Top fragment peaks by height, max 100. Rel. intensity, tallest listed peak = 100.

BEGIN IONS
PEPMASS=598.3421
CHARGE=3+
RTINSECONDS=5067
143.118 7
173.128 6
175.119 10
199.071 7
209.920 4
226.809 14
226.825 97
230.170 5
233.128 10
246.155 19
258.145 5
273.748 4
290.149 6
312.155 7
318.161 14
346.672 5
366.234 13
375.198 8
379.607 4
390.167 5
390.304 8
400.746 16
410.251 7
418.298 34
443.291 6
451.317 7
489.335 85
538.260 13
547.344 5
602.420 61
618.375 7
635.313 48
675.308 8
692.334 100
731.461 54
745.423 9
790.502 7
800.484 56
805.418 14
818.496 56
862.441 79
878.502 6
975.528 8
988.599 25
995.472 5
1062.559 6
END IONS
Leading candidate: (tmtpro)-LALESLGLGPYEAR
P(correct): 0.99
Modified residues: a TMTpro tag on the N-terminus
Theoretical neutral mass: 1792.0055 Da
Error: -0.6 ppm
Share of listed intensity explained: 74%
Bonds covered: 13 of 13
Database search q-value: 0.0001
Observed mass: 1792.004 Da
Order not fixed by the main ion series: none
Peaks accounted for: 175.119 is y1, 246.155 is y2, 375.198 is y3, 538.260 is y4, 635.313 is y5, 318.161 is y5++, 692.334 is y6, 346.672 is y6++, 805.418 is y7, 862.441 is y8, 975.528 is y9, 1062.559 is y10, 418.298 is b1, 489.335 is b2, 602.420 is b3, 731.461 is b4, 818.496 is b5, 988.599 is b7, 675.308 is y6-NH3, 800.484 is b5-H2O, 390.304 is a1, 790.502 is a5, 258.145 is internal-SLG, 390.167 is internal-PYE

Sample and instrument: Proteolysis: trypsin. The instrument used was Orbitrap Fusion Lumos.